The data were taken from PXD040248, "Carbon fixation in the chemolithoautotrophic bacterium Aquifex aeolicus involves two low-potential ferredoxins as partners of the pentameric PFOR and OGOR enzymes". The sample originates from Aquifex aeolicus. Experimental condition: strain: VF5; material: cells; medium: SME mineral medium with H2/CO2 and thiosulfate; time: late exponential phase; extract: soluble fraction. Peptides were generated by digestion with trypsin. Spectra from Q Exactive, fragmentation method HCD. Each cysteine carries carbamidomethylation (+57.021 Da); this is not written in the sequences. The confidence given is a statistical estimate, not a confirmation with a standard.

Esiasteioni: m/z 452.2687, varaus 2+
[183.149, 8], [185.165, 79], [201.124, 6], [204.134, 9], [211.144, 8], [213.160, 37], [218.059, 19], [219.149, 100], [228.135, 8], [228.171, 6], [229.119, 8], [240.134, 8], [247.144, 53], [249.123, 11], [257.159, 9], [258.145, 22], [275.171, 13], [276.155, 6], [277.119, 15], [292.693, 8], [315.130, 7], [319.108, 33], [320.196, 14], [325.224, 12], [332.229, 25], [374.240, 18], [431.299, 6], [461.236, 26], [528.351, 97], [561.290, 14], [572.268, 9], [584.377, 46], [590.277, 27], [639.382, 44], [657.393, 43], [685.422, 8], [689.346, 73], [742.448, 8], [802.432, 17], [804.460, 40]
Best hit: VFEPVKGK
Certainty: 0.99
PTMs: none
Molecular formula: C43H70N10O11
Theoretical neutral mass: 902.5226 Da
Intensity explained: 47%
Bond coverage: 6 of 7
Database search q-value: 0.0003
Order not shown by the fragments: G7-K8
Fragment ions: a2 at 219.149 | y5 at 528.351 | b2 at 247.144 | y6-H2O at 639.382 | y6 at 657.393 | y7 at 804.460 | y3 at 332.229 | int. FE at 277.119 | y6-H2O++ at 320.196 | int. PVK at 325.224 | int. FE-CO at 249.123 | y2 at 204.134 | int. VK at 228.171 | y4 at 431.299
Probably co-isolated: CGTPIVQK, charge 2, m/z 451.74; its peaks: b2 at 218.059 | y2 at 275.171 | b3 at 319.108 | y3 at 374.240 | y5 at 584.377 | y6 at 685.422 | y7 at 742.448